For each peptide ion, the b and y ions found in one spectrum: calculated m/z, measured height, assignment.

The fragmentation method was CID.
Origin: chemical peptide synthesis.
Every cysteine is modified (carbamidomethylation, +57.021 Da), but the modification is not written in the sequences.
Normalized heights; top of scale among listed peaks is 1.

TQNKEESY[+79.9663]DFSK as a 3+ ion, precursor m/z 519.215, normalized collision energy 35
663.766[1.00] (y10²⁺)
230.114[0.15] (b2)
413.655[0.13] (y6²⁺)
826.302[0.13] (y6)
496.240[0.11] (y4)
606.745[0.11] (y9²⁺)
381.213[0.10] (y3)
739.270[0.10] (y5)
365.672[0.06] (b6²⁺)
588.216[0.06] (b9²⁺)
727.795[0.05] (y11²⁺)
478.176[0.04] (y7²⁺)
601.294[0.04] (b5)
730.337[0.04] (b6)
409.188[0.03] (b7²⁺)
234.145[0.02] (y2)
301.151[0.02] (b5²⁺)
344.156[0.02] (b3)
472.251[0.02] (b4)
661.750[0.02] (b10²⁺)
705.266[0.02] (b11²⁺)
1084.387[0.02] (y8)
542.697[0.01] (y8²⁺)
955.344[0.01] (y7)

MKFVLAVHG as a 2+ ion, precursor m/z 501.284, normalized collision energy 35
742.425[1.00] (y7)
595.356[0.27] (y6)
260.143[0.22] (b2)
463.768[0.18] (b8²⁺)
435.763[0.17] (y8²⁺)
407.211[0.15] (b3)
213.098[0.14] (y2)
383.204[0.12] (y4)
619.364[0.12] (b5)
789.469[0.11] (b7)
312.167[0.06] (y3)
690.401[0.05] (b6)
870.520[0.05] (y8)
506.280[0.03] (b4)
496.288[0.02] (y5)
371.716[0.01] (y7²⁺)

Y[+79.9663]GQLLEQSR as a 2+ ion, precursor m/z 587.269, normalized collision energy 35
519.252[1.00] (y4)
632.336[0.65] (y5)
655.285[0.55] (b5)
745.420[0.54] (y6)
542.201[0.37] (b4)
390.210[0.34] (y3)
429.117[0.31] (b3)
784.328[0.18] (b6)
262.151[0.12] (y2)
301.058[0.12] (b2)
912.386[0.09] (b7)
437.243[0.06] (y7²⁺)
999.418[0.06] (b8)
175.119[0.03] (y1)
465.754[0.03] (y8²⁺)
316.672[0.02] (y5²⁺)
373.214[0.02] (y6²⁺)
873.479[0.02] (y7)
930.500[0.02] (y8)

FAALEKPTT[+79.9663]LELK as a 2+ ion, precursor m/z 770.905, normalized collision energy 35
881.438[1.00] (y7)
502.324[0.63] (y4)
260.197[0.60] (y2)
532.277[0.60] (b5)
1009.533[0.58] (y8)
661.852[0.49] (y11²⁺)
1281.613[0.41] (b11)
290.150[0.29] (b3)
660.372[0.28] (b6)
697.852[0.23] (b12²⁺)
389.239[0.22] (y3)
626.333[0.22] (y10²⁺)
1394.697[0.21] (b12)
403.234[0.20] (b4)
683.338[0.19] (y5)
784.385[0.17] (y6)
858.472[0.17] (b8)
1152.570[0.16] (b10)
505.270[0.14] (y8²⁺)
641.310[0.14] (b11²⁺)
1138.576[0.12] (y9)
1039.486[0.09] (b9)
1322.697[0.08] (y11)
330.689[0.07] (b6²⁺)
441.223[0.06] (y7²⁺)
1393.734[0.06] (y12)
757.424[0.05] (b7)
1251.660[0.05] (y10)
520.247[0.04] (b9²⁺)
379.216[0.03] (b7²⁺)
219.113[0.02] (b2)
392.696[0.02] (y6²⁺)
429.740[0.02] (b8²⁺)

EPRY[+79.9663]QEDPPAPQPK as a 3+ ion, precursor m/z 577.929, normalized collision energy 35
367.713[1.00] (y7²⁺)
540.314[0.36] (y5)
637.367[0.20] (y6)
734.420[0.20] (y7)
499.684[0.12] (b7²⁺)
998.362[0.08] (b7)
548.211[0.07] (b8²⁺)
425.227[0.06] (y8²⁺)
469.277[0.06] (y4)
319.187[0.04] (y6²⁺)
244.166[0.03] (y2)
632.256[0.02] (b10²⁺)
849.446[0.02] (y8)
227.103[0.01] (b2)
442.171[0.01] (b6²⁺)
553.777[0.01] (y10²⁺)
744.811[0.01] (b12²⁺)
883.335[0.01] (b6)